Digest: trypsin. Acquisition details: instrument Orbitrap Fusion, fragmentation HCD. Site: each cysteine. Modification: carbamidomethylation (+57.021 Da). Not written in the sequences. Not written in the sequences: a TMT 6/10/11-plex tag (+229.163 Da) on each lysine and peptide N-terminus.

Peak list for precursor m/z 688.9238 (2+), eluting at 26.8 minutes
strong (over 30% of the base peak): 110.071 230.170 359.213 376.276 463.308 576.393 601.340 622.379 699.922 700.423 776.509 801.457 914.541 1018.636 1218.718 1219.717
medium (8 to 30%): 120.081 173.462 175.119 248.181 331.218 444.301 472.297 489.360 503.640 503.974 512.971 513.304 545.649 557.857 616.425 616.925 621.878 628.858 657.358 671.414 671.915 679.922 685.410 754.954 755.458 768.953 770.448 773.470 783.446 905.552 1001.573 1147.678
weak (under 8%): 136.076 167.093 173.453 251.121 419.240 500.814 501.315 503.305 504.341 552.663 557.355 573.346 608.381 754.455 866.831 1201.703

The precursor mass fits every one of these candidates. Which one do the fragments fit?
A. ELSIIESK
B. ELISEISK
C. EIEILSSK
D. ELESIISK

It's D: ELESIISK. Totals of matched b and y ions: 8 for A, 10 for B, 10 for C and 12 for D.

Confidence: 99%
Peak identities:
* 230.170 = cleaved tag
* 331.218 = a1
* 359.213 = b1
* 376.276 = y1
* 444.301 = a2
* 463.308 = y2
* 472.297 = b2
* 500.814 = y7-H2O²⁺
* 501.315 = y7-H2O²⁺ isotope
* 573.346 = a3
* 576.393 = y3
* 601.340 = b3
* 679.922 = p-H2O²⁺
* 776.509 = y5
* 783.446 = b5-H2O
* 801.457 = b5
* 905.552 = y6
* 914.541 = b6
* 1001.573 = b7
* 1018.636 = y7